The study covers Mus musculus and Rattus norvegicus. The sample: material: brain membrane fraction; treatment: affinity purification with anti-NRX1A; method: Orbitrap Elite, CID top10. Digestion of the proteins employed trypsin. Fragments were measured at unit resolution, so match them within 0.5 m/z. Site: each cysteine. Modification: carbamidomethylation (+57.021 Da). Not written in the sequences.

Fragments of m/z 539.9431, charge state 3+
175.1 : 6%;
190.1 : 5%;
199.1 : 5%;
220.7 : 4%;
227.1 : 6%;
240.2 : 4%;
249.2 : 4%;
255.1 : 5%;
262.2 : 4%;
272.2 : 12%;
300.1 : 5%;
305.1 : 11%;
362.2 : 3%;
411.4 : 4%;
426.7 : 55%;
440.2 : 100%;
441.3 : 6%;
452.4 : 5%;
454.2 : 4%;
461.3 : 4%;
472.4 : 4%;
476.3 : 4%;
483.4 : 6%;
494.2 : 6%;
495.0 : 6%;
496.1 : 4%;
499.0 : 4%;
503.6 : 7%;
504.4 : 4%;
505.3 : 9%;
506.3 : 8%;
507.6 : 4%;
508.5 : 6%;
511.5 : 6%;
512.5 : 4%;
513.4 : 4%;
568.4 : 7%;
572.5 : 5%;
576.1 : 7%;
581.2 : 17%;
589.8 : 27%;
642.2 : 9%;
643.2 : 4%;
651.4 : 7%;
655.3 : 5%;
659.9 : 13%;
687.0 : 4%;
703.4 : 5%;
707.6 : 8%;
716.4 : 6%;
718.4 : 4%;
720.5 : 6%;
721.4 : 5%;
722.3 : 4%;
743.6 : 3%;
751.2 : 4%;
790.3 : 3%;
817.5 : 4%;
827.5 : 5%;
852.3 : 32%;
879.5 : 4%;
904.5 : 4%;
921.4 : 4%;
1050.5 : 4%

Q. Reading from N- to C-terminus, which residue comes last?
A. Residue: arginine (R).

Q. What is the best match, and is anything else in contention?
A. WLSHPVSNEQPAPR [99%]

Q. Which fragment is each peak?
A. y1 (175.1) | y2 (272.2) | b2 (300.1) | y4 (440.2) | y4 isotope (441.3) | b8^2 (461.3) | y5 (568.4) | b10-H2O^2 (581.2) | b10^2 (589.8) | y12^2 (659.9) | y13^2 (716.4) | b6 (720.5) | b8 (921.4) | b9 (1050.5)

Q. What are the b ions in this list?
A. b2, b6, b8, b9 and b10.

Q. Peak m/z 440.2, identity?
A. That's y4 at m/z 440.2, in other words the last 4 residues (PAPR), charge 1+.

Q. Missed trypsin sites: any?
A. None were missed.

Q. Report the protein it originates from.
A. Nicolin-1 (Nicn1, Q9CQM0, Mus musculus), residues 150 to 163 (not unique: other genes encoding it, 1).